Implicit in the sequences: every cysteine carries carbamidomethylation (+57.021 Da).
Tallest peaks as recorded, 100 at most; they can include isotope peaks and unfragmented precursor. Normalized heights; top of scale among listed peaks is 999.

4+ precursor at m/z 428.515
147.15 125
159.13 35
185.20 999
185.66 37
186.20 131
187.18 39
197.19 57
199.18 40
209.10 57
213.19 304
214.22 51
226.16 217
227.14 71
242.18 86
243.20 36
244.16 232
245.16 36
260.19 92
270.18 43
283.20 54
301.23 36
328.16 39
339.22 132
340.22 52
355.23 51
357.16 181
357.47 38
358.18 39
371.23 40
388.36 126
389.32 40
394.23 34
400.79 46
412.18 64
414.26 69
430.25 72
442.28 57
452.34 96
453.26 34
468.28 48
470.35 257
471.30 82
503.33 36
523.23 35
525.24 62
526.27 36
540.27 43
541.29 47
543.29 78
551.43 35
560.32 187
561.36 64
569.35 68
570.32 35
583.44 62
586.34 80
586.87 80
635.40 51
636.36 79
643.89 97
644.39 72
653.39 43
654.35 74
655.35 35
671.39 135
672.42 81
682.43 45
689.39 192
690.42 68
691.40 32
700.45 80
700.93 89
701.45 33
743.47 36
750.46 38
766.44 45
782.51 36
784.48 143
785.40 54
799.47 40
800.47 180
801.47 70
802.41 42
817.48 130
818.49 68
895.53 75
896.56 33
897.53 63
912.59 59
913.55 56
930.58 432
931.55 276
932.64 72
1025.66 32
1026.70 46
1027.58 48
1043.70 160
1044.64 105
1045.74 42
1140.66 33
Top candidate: VLVLDKILQEGDKIK (0.99)
Modified residues: none | Molecular formula: C78H139N19O23 | Monoisotopic mass: 1710.0291 Da | Matched intensity: 46% | Cleavages seen: 13 of 14 | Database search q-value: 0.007 | Neutral mass: 1710.031 Da | Residues whose order the peaks leave open: V1-L2
Annotation: 147.15 y1 | 185.20 a2 | 213.19 b2 | 242.18 y2-H2O | 260.19 y2 | 388.36 y3 | 389.32 y3 isotope | 503.33 y4 | 560.32 y5 | 561.36 y5 isotope | 586.34 y10++ | 643.89 y11++ | 671.39 y6-H2O | 689.39 y6 | 690.42 y6 isotope | 700.45 y12++ | 800.47 y7-NH3 | 801.47 y7-NH3 isotope | 817.48 y7 | 818.49 y7 isotope | 930.58 y8 | 931.55 y8 isotope | 1043.70 y9 | 1044.64 y9 isotope

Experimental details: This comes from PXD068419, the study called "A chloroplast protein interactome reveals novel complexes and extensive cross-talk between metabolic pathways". The sample material stems from Chlamydomonas reinhardtii. Affinity purification-mass spectrometry of Venus-3xFLAG-tagged chloroplast proteins in Chlamydomonas reinhardtii was used to map chloroplast protein-protein interactions. Each tagged bait line was purified twice from independently grown cultures, and co-purifying proteins were identified by LC-MS/MS. Digestion enzyme: trypsin. Instrument used: Orbitrap Fusion Lumos. Low-resolution MS/MS; allow 0.5 m/z on fragment masses.